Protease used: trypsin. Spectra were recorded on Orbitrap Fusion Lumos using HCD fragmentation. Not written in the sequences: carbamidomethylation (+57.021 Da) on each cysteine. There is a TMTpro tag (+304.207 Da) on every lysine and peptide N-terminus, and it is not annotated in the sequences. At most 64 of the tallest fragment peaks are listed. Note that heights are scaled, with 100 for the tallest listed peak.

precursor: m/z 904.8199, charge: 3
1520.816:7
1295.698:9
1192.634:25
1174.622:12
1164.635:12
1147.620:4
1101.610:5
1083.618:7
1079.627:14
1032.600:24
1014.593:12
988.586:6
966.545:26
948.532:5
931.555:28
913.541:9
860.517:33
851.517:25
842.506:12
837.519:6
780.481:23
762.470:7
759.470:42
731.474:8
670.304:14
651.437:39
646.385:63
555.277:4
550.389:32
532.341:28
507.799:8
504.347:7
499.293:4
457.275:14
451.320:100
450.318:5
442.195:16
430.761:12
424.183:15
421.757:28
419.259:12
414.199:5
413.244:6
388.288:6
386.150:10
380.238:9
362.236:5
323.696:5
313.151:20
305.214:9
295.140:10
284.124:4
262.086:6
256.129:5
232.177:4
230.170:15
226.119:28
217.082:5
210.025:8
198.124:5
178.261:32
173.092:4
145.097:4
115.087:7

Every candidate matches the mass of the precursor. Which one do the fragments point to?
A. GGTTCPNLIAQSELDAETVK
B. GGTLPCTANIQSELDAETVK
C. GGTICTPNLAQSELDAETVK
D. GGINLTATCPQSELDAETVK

Answer D: GGINLTATCPQSELDAETVK. Series b and y, matched ions: 10 for A, 10 for B, 10 for C and 18 for D.

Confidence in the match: 0.99
Interpreted peaks:
* 145.097 = int TA-CO
* 173.092 = int TA
* 198.124 = int PQ-CO
* 217.082 = int SE
* 226.119 = int PQ
* 262.086 = int TC
* 295.140 = int PQS-H2O
* 305.214 = whole tag
* 313.151 = int PQS
* 362.236 = b1
* 386.150 = int CPQ
* 419.259 = b2
* 442.195 = int PQSE
* 451.320 = y1
* 504.347 = a3
* 532.341 = b3
* 550.389 = y2
* 555.277 = int PQSEL
* 646.385 = b4
* 651.437 = y3
* 670.304 = int PQSELD
* 731.474 = a5
* 759.470 = b5
* 762.470 = y4-H2O
* 780.481 = y4
* 842.506 = b6-H2O
* 851.517 = y5
* 860.517 = b6
* 913.541 = b7-H2O
* 931.555 = b7
* 948.532 = y6-H2O
* 966.545 = y6
* 1014.593 = b8-H2O
* 1032.600 = b8
* 1079.627 = y7
* 1164.635 = a9
* 1174.622 = b9-H2O
* 1192.634 = b9
* 1295.698 = y9
* 1520.816 = y11